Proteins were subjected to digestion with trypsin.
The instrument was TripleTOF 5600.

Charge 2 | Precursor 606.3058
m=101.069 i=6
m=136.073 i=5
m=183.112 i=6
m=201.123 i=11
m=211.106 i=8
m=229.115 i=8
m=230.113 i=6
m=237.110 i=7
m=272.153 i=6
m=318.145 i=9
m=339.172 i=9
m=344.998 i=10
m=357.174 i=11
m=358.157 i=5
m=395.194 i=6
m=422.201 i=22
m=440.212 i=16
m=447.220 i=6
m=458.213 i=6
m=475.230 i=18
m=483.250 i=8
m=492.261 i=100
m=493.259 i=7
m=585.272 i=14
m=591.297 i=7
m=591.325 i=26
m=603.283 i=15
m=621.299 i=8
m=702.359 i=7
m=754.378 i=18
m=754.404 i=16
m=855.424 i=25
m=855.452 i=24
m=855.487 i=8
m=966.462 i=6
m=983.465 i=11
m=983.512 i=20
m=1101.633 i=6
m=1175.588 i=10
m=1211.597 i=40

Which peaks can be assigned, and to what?
y4 = 492.261 | y5 = 591.325 | y6 = 754.378 | y7 = 855.424 | y8 = 983.512 | b2 = 229.115 | b3 = 357.174 | b5 = 621.299 | y4-NH3 = 475.230 | y8-NH3 = 966.462 | y8-H2O++ = 483.250 | b2-H2O = 211.106 | b3-H2O = 339.172 | b4-H2O = 440.212 | b5-H2O = 603.283 | b6-H2O = 702.359 | a2 = 201.123 | p = 1211.597 | int(QT) = 230.113 | int(PGY) = 318.145 | immonium Y = 136.073

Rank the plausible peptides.
EVQTYVPGYR
Posterior probability: 99%

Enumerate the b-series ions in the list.
b2, b3 and b5.